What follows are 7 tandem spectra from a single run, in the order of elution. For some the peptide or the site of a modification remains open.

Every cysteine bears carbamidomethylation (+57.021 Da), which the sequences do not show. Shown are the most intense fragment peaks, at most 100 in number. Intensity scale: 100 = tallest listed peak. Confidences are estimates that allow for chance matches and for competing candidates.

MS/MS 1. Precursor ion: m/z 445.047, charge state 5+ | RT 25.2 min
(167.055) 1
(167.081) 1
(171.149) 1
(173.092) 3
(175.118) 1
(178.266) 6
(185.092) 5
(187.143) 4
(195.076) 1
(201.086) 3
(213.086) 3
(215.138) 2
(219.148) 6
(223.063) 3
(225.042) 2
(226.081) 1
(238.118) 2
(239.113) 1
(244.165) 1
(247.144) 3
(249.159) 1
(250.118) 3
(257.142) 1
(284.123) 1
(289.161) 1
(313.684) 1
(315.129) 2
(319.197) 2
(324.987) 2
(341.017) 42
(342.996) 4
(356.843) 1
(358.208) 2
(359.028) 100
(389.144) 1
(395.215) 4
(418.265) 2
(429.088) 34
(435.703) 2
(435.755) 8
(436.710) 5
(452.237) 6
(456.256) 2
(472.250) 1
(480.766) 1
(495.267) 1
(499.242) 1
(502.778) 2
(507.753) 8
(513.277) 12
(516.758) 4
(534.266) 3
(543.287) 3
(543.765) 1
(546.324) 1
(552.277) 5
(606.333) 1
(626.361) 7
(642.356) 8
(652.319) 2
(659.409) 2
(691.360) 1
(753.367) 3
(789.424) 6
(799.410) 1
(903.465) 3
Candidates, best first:
#1 TLLQKPHADVTGPEKPHQPK [very likely, 90%]
Calculated monoisotopic mass: 2220.2015 Da
Share of listed intensity explained: 4%
Order not fixed by the main ion series: T1-L2, L3-D9, V10-G12, P13-K15, P16-Q18, P19-K20
Assigned peaks: 187.143 = a2 | 215.138 = b2 | 244.165 = y2 | 472.250 = y8-17^2+ | 480.766 = y8^2+ | 502.778 = b9^2+ | 606.333 = y5
Probably mixed in: ETAENYLGHTAK/3 at m/z 445.22, with 319.197 = y3 | 456.256 = y4 | 513.277 = y5 | 626.361 = y6 | 789.424 = y7 | 903.465 = y8

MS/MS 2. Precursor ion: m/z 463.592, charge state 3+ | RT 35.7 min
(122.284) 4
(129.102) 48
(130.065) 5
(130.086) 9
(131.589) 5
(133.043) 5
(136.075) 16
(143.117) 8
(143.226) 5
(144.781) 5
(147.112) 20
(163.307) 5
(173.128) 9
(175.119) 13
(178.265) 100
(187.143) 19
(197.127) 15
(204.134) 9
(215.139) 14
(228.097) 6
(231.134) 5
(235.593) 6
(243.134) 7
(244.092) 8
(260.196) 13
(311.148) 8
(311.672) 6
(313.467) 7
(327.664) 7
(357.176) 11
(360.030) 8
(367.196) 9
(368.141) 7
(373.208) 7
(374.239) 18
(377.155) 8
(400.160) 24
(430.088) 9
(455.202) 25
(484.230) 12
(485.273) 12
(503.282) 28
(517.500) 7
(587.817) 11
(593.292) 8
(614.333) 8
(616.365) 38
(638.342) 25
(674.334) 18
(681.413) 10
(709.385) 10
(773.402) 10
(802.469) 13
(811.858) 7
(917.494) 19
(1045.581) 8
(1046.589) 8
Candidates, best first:
#1 LTEKDSVIENLK [near certain, 99%]
Calculated monoisotopic mass: 1387.7559 Da
Share of listed intensity explained: 47%
Order not fixed by the main ion series: none
Assigned peaks: 129.102 = y1-18 | 130.086 = y1-17 | 147.112 = y1 | 187.143 = a2 | 197.127 = b2-18 | 215.139 = b2 | 260.196 = y2 | 357.176 = internal IEN | 374.239 = y3 | 485.273 = y4-18 | 503.282 = y4 | 587.817 = y10^2+ | 616.365 = y5 | 638.342 = y11^2+ | 674.334 = b6 | 773.402 = b7 | 802.469 = y7 | 917.494 = y8 | 1045.581 = y9 | 1046.589 = y9 M+1

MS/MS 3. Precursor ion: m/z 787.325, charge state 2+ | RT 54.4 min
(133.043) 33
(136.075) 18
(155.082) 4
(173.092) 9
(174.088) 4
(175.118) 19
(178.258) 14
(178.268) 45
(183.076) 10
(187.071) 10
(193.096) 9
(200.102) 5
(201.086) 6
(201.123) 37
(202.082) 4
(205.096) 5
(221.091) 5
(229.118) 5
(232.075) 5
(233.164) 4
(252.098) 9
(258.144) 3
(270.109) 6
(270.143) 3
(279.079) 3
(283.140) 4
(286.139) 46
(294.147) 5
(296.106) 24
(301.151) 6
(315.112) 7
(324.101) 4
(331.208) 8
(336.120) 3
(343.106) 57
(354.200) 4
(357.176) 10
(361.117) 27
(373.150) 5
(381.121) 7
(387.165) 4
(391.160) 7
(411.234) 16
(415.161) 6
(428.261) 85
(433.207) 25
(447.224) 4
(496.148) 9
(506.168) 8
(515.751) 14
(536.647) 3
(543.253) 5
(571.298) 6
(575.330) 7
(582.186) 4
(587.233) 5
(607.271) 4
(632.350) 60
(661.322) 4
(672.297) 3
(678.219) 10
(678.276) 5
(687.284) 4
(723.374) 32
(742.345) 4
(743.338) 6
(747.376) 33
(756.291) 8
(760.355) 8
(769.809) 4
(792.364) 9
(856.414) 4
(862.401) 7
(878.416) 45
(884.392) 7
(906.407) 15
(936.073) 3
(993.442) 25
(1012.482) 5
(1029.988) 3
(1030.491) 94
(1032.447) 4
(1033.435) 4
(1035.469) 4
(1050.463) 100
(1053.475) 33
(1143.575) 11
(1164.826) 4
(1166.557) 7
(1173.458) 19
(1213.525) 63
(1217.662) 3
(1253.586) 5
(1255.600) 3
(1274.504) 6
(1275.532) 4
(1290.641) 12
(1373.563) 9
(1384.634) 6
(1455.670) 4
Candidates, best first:
#1 EACYGDMDGFPGVR [near certain, 99%]
Calculated monoisotopic mass: 1572.6337 Da
Share of listed intensity explained: 53%
Order not fixed by the main ion series: E1-A2, G12-V13
Assigned peaks: 133.043 = immonium C(cam) | 136.075 = immonium Y | 155.082 = internal PG | 173.092 = a2 | 175.118 = y1 | 183.076 = b2-18 | 193.096 = internal YG-28 | 201.086 = b2 | 205.096 = internal GF | 221.091 = internal YG | 232.075 = internal AC | 296.106 = internal CY-28 | 324.101 = internal CY | 331.208 = y3 | 336.120 = internal YGD | 343.106 = b3-18 | 361.117 = b3 | 381.121 = internal CYG | 411.234 = y4-17 | 428.261 = y4 | 496.148 = internal CYGD | 506.168 = b4-18 | 575.330 = y5 | 607.271 = y11^2+ | 632.350 = y6 | 678.219 = b6-18 | 678.276 = y12-18^2+ | 687.284 = y12^2+ | 747.376 = y7 | 878.416 = y8 | 993.442 = y9 | 1032.447 = y10-18 | 1033.435 = y10-17 | 1050.463 = y10 | 1213.525 = y11 | 1373.563 = y12

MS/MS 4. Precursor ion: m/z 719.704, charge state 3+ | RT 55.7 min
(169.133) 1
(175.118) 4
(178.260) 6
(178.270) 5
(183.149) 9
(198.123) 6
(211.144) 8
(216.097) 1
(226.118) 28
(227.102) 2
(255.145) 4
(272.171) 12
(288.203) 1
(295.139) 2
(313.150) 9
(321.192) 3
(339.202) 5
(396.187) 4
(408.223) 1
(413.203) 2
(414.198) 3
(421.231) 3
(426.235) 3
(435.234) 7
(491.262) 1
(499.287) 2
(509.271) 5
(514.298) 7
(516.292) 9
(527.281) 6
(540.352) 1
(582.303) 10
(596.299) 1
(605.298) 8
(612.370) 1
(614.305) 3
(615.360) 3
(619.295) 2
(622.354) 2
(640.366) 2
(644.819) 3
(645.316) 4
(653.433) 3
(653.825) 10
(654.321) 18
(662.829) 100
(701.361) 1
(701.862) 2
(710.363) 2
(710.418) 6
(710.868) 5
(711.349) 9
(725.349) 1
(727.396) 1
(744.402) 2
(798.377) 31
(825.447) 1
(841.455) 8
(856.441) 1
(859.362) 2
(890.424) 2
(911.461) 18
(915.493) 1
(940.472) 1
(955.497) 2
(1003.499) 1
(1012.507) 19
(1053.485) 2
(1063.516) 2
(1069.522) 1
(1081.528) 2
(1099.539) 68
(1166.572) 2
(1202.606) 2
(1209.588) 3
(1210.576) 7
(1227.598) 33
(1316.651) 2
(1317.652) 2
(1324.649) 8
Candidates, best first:
#1 KANILIM(ox)DTGENPEVPFPR [very likely, 90%]
Calculated monoisotopic mass: 2156.0936 Da
Share of listed intensity explained: 10%
Order not fixed by the main ion series: K1-L5, M7-D8, T9-E11, P16-F17
Assigned peaks: 175.118 = y1 | 255.145 = y2-17 | 272.171 = y2 | 421.231 = y7^2+ | 516.292 = y4 | 540.352 = b5 | 615.360 = y5 | 653.433 = b6 | 744.402 = y6 | 841.455 = y7 | 915.493 = b8 | 955.497 = y8 | 1202.606 = b11 | 1316.651 = b12 | 1317.652 = b12 M+1
Probably mixed in: IPQSTLSEFYPR/2 at m/z 719.37, with 211.144 = b2 | 339.202 = b3 | 426.235 = b4 | 435.234 = y3 | 527.281 = b5 | 582.303 = y4 | 640.366 = b6 | 711.349 = y5 | 727.396 = b7 | 798.377 = y6 | 856.441 = b8 | 911.461 = y7 | 1012.507 = y8 | 1099.539 = y9 | 1166.572 = b10 | 1227.598 = y10 | 1324.649 = y11

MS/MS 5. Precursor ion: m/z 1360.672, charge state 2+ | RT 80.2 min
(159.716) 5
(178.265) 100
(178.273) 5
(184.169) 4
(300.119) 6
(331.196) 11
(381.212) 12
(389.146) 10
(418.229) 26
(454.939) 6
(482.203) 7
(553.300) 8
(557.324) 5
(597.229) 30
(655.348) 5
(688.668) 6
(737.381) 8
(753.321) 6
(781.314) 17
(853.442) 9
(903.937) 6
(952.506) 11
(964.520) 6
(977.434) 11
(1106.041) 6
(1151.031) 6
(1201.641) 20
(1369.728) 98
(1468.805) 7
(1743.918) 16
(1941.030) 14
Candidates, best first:
#1 (pyro)-QPSWDPSPVSSTVPAPSSLSAAAVSPSK [very likely, 90%]
Calculated monoisotopic mass: 2719.3341 Da
Share of listed intensity explained: 58%
Order not fixed by the main ion series: Q1-W4, P6-S7, P8-V9, S10-T12, P14-A15, P16-V24, P26-K28
Assigned peaks: 300.119 = internal DPS | 331.196 = y3 | 381.212 = internal PSPV | 389.146 = internal SWD | 418.229 = y4 | 482.203 = b4 | 553.300 = internal PAPSSL | 597.229 = b5 | 753.321 = a7 | 781.314 = b7 | 977.434 = b9 | 1201.641 = y13 | 1369.728 = y15 | 1468.805 = y16 | 1743.918 = y19

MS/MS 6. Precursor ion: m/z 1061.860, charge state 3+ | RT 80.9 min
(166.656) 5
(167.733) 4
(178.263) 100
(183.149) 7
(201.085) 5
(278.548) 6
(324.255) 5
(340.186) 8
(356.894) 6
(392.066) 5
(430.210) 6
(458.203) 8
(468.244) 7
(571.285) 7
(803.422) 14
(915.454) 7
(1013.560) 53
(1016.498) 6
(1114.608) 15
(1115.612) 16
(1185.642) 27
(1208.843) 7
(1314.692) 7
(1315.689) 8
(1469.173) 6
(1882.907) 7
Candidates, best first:
#1 SPSWISASVTEPLEQGEAEATPLTGEVLER [very likely, 90%]
Calculated monoisotopic mass: 3182.5619 Da
Share of listed intensity explained: 55%
Order not fixed by the main ion series: S1-W4, S6-V9, E11-A18, P22-L23, T24-R30
Assigned peaks: 201.085 = internal EA | 340.186 = internal EPL | 430.210 = a4 | 458.203 = b4 | 468.244 = internal PLEQ | 571.285 = b5 | 803.422 = y7 | 915.454 = b9 | 1013.560 = y9 | 1016.498 = b10 | 1114.608 = y10 | 1115.612 = y10 M+1 | 1185.642 = y11 | 1314.692 = y12 | 1315.689 = y12 M+1

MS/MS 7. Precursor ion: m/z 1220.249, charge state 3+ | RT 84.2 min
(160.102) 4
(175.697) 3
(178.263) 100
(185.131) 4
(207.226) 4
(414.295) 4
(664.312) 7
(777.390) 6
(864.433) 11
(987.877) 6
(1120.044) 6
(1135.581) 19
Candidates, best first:
#1 ASAPEPPAEEELAAGTTSASDDLEALGTLSLGTTEEK [toss-up, 60%]
#2 none of these [toss-up, 40%]
Assigned peaks: 664.312 = y6 | 777.390 = y7 | 864.433 = y8 | 1120.044 = y22^2+ | 1135.581 = y11

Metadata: Sample conditions: organism: Papio (baboon). Digestion of the proteins employed trypsin. Instrument and fragmentation method: Orbitrap Fusion Lumos, HCD.